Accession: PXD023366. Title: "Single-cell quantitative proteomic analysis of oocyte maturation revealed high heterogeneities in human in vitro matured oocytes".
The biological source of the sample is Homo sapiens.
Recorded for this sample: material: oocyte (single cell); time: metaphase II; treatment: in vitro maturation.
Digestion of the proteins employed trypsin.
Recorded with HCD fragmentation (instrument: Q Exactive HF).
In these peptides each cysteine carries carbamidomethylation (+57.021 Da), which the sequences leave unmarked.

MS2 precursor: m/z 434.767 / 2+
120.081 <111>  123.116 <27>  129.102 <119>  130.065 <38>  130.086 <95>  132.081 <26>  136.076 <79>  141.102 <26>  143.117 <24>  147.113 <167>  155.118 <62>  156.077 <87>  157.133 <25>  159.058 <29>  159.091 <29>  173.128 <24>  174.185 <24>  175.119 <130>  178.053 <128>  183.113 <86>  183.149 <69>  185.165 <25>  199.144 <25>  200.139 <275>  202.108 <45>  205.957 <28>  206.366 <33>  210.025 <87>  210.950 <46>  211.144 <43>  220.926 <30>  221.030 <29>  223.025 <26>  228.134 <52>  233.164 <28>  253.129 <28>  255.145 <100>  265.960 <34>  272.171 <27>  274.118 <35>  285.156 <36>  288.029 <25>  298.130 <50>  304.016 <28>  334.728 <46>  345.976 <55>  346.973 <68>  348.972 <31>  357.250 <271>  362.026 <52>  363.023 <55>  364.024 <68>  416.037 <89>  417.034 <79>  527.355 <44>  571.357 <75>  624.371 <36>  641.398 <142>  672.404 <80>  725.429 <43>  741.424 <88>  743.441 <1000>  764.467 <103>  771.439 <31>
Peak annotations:
- 147.113: y1 +K
- 357.250: y3 +PI
- 527.355: y5 +GL
- 641.398: y6 +N
- 228.134: b2 +NL
- 129.102: y1-H2O
- 130.086: y1-NH3
- 624.371: y6-NH3
- 200.139: a2
- 285.156: internal-LNG
Possible peptides:
- NLNGLPIK, probability 0.95
PTMs: none | Backbone bonds with an ion: 4 of 7 | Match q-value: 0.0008 | Protein's organism: Homo sapiens